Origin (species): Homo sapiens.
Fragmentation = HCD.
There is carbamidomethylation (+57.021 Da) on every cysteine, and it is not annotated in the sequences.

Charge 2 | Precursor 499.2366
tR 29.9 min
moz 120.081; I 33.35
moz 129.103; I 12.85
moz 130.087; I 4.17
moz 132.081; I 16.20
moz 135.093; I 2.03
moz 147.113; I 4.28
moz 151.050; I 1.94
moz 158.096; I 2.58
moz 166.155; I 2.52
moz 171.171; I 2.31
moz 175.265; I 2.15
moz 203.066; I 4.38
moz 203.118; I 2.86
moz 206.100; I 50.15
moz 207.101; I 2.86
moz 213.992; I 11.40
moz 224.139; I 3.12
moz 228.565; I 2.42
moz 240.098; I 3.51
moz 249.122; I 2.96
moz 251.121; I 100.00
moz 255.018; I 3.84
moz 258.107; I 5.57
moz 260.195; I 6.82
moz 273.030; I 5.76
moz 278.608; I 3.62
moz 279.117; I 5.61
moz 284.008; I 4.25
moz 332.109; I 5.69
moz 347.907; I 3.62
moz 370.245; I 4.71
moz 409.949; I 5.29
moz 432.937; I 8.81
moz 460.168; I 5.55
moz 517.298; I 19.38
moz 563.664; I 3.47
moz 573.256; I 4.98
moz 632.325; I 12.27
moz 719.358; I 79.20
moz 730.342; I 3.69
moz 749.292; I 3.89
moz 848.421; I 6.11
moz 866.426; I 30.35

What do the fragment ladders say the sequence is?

Neutral precursor mass: 996.459 Da, from m/z 499.2366 at charge 2+.

Series: y; read from: C-terminus; start: water plus a proton (19.018):
y1 147.113: +128.095 = K
y2 260.195: +113.082 = L/I
y4 517.298: +257.103 = possibly A + W, or C(+57.02) + P, or E + Q
y5 632.325: +115.027 = D
y6 719.358: +87.033 = S
y7 866.426: +147.068 = F
The last y ion falls 131.04 short of MH+, which corresponds to M

Together the steps give MFSD[257.103 Da]LK, with each open stretch written as its mass. Leu and Ile weigh the same, so both are written L.

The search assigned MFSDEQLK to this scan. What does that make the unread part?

257.103: EQ, 257.101 by calculation
Total: 996.459 Da calculated, 996.459 Da from the precursor.

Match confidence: 99%
Ion assignments: 120.081 imm(F), 129.103 y1-18, 130.087 y1-17, 147.113 y1, 203.066 int(SD), 240.098 int(EQ-18), 251.121 a2, 258.107 int(EQ), 260.195 y2, 279.117 b2, 332.109 int(SDE), 370.245 y3-18, 460.168 int(SDEQ), 517.298 y4, 632.325 y5, 719.358 y6, 848.421 y7-18, 866.426 y7